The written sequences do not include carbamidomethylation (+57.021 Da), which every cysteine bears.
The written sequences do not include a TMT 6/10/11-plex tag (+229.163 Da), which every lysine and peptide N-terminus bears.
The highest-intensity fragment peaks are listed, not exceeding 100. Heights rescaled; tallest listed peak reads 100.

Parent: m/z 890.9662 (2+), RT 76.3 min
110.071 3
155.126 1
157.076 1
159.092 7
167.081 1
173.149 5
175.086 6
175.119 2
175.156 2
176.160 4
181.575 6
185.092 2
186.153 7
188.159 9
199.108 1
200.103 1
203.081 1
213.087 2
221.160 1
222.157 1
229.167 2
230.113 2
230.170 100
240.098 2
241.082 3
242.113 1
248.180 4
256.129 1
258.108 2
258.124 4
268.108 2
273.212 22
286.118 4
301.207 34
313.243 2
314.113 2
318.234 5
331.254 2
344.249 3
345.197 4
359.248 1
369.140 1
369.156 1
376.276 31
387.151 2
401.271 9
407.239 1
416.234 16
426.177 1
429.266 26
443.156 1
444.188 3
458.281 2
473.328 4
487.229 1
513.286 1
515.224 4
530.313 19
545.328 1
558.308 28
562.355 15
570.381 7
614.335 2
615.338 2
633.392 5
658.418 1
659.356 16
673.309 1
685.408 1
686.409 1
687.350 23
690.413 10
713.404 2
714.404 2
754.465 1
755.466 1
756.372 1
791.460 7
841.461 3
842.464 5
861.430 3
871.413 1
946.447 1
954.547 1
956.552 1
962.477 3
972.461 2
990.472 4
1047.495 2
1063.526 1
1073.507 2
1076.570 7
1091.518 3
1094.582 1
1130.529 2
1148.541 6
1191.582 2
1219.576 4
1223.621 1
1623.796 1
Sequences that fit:
1. AQEEW(+15.99)TTGAWK 75%
Observed mass: 1779.918 Da
Assigned peaks:
m/z 159.09: W immonium
m/z 230.11: int(TGA)
m/z 230.17: intact tag
m/z 240.10: int(QE-H2O)
m/z 258.11: int(QE)
m/z 258.12: int(AW)
m/z 273.21: a1
m/z 301.21: b1
m/z 359.25: y1-NH3
m/z 369.14: int(QEE-H2O)
m/z 376.28: y1
m/z 387.15: int(QEE)
m/z 401.27: a2
m/z 429.27: b2
m/z 530.31: a3
m/z 545.33: y2-NH3
m/z 558.31: b3
m/z 562.36: y2
m/z 633.39: y3
m/z 659.36: a4
m/z 687.35: b4
m/z 690.41: y4
m/z 791.46: y5
m/z 871.41: b5-H2O
m/z 962.48: a6
m/z 972.46: b6-H2O
m/z 990.47: b6
m/z 1063.53: a7
m/z 1073.51: b7-H2O
m/z 1076.57: y7-H2O
m/z 1091.52: b7
m/z 1094.58: y7
m/z 1130.53: b8-H2O
m/z 1148.54: b8
m/z 1191.58: a9
m/z 1219.58: b9
m/z 1223.62: y8

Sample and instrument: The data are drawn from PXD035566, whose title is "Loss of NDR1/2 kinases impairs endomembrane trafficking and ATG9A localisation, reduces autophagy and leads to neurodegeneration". The biological source of the sample is Mus musculus. Sample conditions: strain: C57BL/6J background; material: hippocampus; time: postnatal day 20; extract: total proteome (phospho-enrichment flow-through), high-pH reversed-phase fraction; tmt mix: 5 control and 5 Ndr1/2 double knockout hippocampi; fraction: high-pH fraction 4. Digestion of the proteins employed trypsin. Mass spectrometer: Orbitrap Eclipse. Fragmentation method: HCD.